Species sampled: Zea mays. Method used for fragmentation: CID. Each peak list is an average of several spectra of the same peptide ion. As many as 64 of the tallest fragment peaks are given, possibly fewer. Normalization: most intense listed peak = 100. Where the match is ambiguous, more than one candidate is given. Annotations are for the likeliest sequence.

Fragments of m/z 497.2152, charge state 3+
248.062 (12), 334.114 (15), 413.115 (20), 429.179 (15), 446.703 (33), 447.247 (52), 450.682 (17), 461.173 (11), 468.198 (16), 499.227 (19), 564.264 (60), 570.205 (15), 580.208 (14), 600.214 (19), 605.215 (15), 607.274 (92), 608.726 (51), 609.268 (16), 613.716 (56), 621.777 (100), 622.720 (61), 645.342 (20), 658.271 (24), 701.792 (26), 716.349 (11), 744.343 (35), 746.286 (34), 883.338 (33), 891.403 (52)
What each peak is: 447.247 (y5), 607.274 (y6 +C(cam)), 744.343 (y7 +H), 891.403 (y8 +F), 564.264 (y10 2+ +HV), 621.777 (y11 2+ +D), 701.792 (y12 2+ +C(cam)), 468.198 (y12 3+), 248.062 (b2 +SC(cam)), 746.286 (b6), 883.338 (b7 +H), 622.720 (b11 2+), 570.205 (b10-H2O 2+), 613.716 (b11-H2O 2+), 413.115 (C(cam)DH internal), 499.227 (DHVF internal)
Plausible peptides: {"SC(cam)DHVFHC(cam)GGSVK": "very strong"}
PTMs: carbamidomethylation on C2 and carbamidomethylation on C8
Molecular formula: C61H92N20O20S2
Calculated mass: 1488.6238 Da
Matched intensity: 72%
Stretches of unproven order: H4-V5, G9-S11, V12-K13